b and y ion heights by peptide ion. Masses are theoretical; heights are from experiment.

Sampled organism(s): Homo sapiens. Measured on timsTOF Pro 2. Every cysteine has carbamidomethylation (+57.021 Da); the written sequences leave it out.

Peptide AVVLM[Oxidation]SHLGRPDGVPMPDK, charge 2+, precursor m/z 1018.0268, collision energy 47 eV
587.286	82	y5
743.376	686	y7
924.497	418	b9
1168.578	999	y11
1281.662	82	y12
1652.788	611	y15

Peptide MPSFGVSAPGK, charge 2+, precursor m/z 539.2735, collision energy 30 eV
301.187	975	y3
459.256	991	y5
615.346	639	y7
706.323	967	b7
762.414	576	y8
777.360	871	b8
849.446	999	y9
946.499	703	y10

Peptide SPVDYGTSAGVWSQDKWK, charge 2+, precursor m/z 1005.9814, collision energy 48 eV
333.192	999	y2
562.251	689	b5
576.314	565	y4
619.272	619	b6
791.405	674	y6
807.352	859	b8
878.389	681	b9
935.411	372	b10
977.484	968	y7
1034.479	589	b11
1133.574	310	y9
1204.611	581	y10
1220.558	767	b12
1291.643	77	y11
1392.691	395	y12
1449.712	689	y13
1550.676	565	b15
1612.775	395	y14

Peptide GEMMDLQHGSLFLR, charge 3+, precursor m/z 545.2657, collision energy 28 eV
288.203	162	y2
318.112	107	b3
415.238	158	y7++
435.271	180	y3
449.152	82	b4
479.267	99	y8++
535.809	158	y9++
548.355	94	y4
564.179	135	b5
593.322	870	y10++
635.388	100	y5
658.843	867	y11++
692.409	493	y6
724.363	999	y12++
730.339	58	b13++
829.468	456	y7
957.526	157	y8
1070.611	42	y9
1185.637	70	y10

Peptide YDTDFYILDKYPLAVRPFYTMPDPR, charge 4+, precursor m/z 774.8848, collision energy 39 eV
272.172	999	y2
279.098	605	b2
380.145	430	b3
484.251	627	y4
495.172	564	b4
640.316	358	y10++
642.241	350	b5
805.304	408	b6
830.437	529	y14++
911.969	654	y15++
976.017	439	y16++
1031.472	421	b8
1033.530	578	y17++
1090.072	919	y18++
1109.565	587	b18++
1123.524	358	y9
1274.594	269	b10
1307.140	408	b21++
1437.657	331	b11

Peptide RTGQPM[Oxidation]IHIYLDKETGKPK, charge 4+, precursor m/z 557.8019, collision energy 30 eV
244.166	626	y2
394.237	999	y7++
443.236	812	b4
530.330	774	y5
589.824	642	y10++
646.366	521	y11++
659.372	494	y6
721.366	741	b12++
902.494	362	y8

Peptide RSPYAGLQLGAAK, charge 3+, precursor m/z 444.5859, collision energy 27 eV
252.632	999	b4++
346.208	762	y4
459.293	404	y5
504.257	620	b4
575.294	504	b5
587.351	605	y6
593.322	343	b12++
632.315	575	b6
745.399	590	b7
757.457	338	y8
828.494	101	y9
873.458	444	b8

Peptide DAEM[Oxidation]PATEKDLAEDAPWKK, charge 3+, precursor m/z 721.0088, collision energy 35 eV
316.114	488	b3
463.149	210	b4
472.745	988	y8++
558.340	772	y4
609.271	829	b11++
744.404	272	y6
849.938	999	y15++
923.456	721	y16++
987.977	829	y17++
1217.535	233	b11